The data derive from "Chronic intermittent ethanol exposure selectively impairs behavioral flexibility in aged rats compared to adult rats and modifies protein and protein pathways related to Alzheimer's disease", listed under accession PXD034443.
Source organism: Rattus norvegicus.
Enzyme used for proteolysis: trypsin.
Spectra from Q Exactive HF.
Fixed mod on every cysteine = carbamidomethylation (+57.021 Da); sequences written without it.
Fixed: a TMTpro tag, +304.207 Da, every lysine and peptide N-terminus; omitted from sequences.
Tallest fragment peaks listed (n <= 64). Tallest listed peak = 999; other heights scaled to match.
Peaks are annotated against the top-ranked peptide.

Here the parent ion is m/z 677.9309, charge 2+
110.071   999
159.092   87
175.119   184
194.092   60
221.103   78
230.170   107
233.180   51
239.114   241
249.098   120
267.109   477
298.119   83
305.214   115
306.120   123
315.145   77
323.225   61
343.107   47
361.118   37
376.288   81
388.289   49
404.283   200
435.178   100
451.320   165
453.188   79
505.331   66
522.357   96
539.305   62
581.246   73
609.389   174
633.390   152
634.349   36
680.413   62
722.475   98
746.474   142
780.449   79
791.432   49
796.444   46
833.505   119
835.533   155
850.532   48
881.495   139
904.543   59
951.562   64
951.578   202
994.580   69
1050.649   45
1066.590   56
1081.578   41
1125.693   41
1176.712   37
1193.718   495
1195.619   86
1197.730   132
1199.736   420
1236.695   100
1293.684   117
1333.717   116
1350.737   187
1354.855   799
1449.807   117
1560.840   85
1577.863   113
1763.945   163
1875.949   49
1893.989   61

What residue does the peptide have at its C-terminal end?
Lysine, i.e. K.

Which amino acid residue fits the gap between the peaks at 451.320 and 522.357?
The match is alanine (A): gap 71.037, residue mass 71.037.

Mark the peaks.
tag ion	305.214
a1	376.288
b1	404.283
y1	451.320
b2	505.331
y2	522.357
y3	609.389
b3	633.390
y4	722.475
b4	746.474
b5	833.505
y5	850.532
b6	904.543
y6	951.578
precursor	1354.855

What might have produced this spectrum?
VTQLSAK
Probability: 99%

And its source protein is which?
Thioredoxin reductase 2, mitochondrial (Txnrd2, Q9Z0J5), residues 178 to 184.

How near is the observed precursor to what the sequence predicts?
The m/z calculates to 677.9311, so the error is -0.3 ppm.

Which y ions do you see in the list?
y1, y2, y3, y4, y5 and y6.

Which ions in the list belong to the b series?
b1, b2, b3, b4, b5 and b6.